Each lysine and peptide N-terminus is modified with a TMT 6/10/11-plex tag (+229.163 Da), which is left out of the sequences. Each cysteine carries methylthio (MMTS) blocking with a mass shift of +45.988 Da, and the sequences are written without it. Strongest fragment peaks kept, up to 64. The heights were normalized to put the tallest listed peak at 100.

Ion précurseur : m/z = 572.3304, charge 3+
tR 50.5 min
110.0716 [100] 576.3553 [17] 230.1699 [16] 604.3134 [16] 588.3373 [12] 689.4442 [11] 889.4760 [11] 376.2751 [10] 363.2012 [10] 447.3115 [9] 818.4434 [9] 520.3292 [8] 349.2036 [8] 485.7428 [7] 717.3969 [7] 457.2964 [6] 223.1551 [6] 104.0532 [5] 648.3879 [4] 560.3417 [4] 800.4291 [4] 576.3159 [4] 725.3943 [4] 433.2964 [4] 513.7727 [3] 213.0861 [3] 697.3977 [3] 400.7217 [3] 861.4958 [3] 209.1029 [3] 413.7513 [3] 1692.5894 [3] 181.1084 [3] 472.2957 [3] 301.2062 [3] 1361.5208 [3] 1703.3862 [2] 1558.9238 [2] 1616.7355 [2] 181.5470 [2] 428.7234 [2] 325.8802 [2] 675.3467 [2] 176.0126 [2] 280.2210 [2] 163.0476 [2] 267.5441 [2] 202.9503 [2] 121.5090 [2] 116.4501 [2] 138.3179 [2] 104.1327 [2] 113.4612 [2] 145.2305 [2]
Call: ASSEITAHLEAK, 0.99
Mods: only the fixed ones | Formula: C69[13C]8H129N17[15N]2O24 | Calculated mass: 1713.9667 Da | Precursor error: +1.6 ppm | Backbone bonds with an ion: 9 of 11 | Protein match: Protein prune homolog 2 (PRUNE2, G1SVE3) | Position in protein: 1500-1511 | Precursor neutral mass: 1713.969 Da | Order not shown by the fragments: S2-E4
Peak identities:
110.0716 [100](imm(H)) 576.3553 [17](y3) 230.1699 [16](whole tag) 604.3134 [16](b4) 588.3373 [12](?) 689.4442 [11](y4) 889.4760 [11](b7) 376.2751 [10](y1) 363.2012 [10](?) 447.3115 [9](y2) 818.4434 [9](b6) 520.3292 [8](?) 349.2036 [8](?) 485.7428 [7](?) 717.3969 [7](b5) 457.2964 [6](?) 223.1551 [6](?) 104.0532 [5](?) 648.3879 [4](?) 560.3417 [4](?) 800.4291 [4](b6-H2O) 576.3159 [4](a4) 725.3943 [4](?) 433.2964 [4](?) 513.7727 [3](b8 2+) 213.0861 [3](?) 697.3977 [3](?) 400.7217 [3](?) 861.4958 [3](?) 209.1029 [3](internal-AH) 413.7513 [3](y5 2+) 1692.5894 [3](?) 181.1084 [3](internal-AH-CO) 472.2957 [3](?) 301.2062 [3](b1) 1361.5208 [3](?) 1703.3862 [2](?) 1558.9238 [2](?) 1616.7355 [2](?) 181.5470 [2](?) 428.7234 [2](?) 325.8802 [2](?) 675.3467 [2](?) 176.0126 [2](?) 280.2210 [2](?) 163.0476 [2](?) 267.5441 [2](?) 202.9503 [2](?) 121.5090 [2](?) 116.4501 [2](?) 138.3179 [2](?) 104.1327 [2](?) 113.4612 [2](?) 145.2305 [2](?)

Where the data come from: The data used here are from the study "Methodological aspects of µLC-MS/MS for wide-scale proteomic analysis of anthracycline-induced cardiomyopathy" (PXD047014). Taxonomy: Oryctolagus cuniculus. Experimental condition: strain: New Zealand White; material: left ventricular myocardium; tmt channels: daunorubicin-treated and saline control, 3 animals each. Digestion: trypsin. Measured on Q Exactive (HCD).